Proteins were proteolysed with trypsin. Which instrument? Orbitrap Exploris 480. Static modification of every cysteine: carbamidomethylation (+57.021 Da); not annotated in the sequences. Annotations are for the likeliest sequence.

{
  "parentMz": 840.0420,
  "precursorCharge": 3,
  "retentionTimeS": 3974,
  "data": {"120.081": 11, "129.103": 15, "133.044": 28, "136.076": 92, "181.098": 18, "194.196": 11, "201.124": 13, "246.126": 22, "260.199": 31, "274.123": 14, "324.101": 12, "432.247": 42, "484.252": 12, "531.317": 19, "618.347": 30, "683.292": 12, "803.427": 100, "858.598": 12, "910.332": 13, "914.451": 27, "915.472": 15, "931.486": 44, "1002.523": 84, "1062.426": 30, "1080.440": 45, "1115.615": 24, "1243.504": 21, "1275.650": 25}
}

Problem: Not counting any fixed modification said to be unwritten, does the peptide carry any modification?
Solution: Yes. On the peptide: deamidation on N6.

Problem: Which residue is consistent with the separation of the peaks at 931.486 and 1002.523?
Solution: The residue mass of alanine (A) is 71.037, which matches the gap of 71.037.

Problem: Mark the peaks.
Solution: 260.199 -> y2 +LK | 432.247 -> y4 +GD | 531.317 -> y5 +V | 618.347 -> y6 +S | 803.427 -> y8 +GQ | 931.486 -> y9 +Q | 1002.523 -> y10 +A | 1115.615 -> y11 +L | 1275.650 -> y12 +C | 201.124 -> b2 +VT | 910.332 -> b8 | 1080.440 -> b10 +GL | 1243.504 -> b11 +Y | 129.103 -> y1-H2O | 914.451 -> y9-NH3 | 1062.426 -> b10-H2O | 274.123 -> CL internal | 324.101 -> YC internal | 120.081 -> immonium F | 133.044 -> immonium C(cam) | 136.076 -> immonium Y

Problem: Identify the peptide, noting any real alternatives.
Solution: VTDFDN[Deamidated]GCGLYCLAQGQSVGDLK
Posterior probability: 90%

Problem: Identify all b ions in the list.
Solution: b2, b8, b10 and b11.

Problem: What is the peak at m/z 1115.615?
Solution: m/z 1115.615 represents y11, namely the last 11 residues (LAQGQSVGDLK), charge 1+.

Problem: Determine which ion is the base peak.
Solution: For m/z 803.427, the assignment is y8: the last 8 residues (GQSVGDLK), charge 1+.

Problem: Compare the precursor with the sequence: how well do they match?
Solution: The error is -4.4 ppm, given a calculated m/z of 840.0457.